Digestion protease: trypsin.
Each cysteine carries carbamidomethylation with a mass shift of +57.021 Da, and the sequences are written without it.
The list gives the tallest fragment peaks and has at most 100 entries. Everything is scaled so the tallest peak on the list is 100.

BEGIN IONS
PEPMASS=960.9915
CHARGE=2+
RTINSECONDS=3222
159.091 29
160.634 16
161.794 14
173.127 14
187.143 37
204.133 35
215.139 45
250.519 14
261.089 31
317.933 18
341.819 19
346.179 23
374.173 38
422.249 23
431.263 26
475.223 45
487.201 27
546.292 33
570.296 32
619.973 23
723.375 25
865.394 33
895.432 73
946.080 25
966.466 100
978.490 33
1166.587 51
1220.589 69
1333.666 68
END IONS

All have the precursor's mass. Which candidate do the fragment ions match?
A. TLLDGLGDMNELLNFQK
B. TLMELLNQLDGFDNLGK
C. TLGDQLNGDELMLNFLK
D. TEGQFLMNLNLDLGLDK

B; TLMELLNQLDGFDNLGK.

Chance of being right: 99%
Explained peaks: {"187.143": "a2", "204.133": "y2", "215.139": "b2", "261.089": "internal ME", "346.179": "b3", "374.173": "internal LME", "431.263": "y4", "475.223": "b4", "546.292": "y5", "570.296": "b5-18", "865.394": "y8", "978.490": "y9", "1220.589": "y11", "1333.666": "y12"}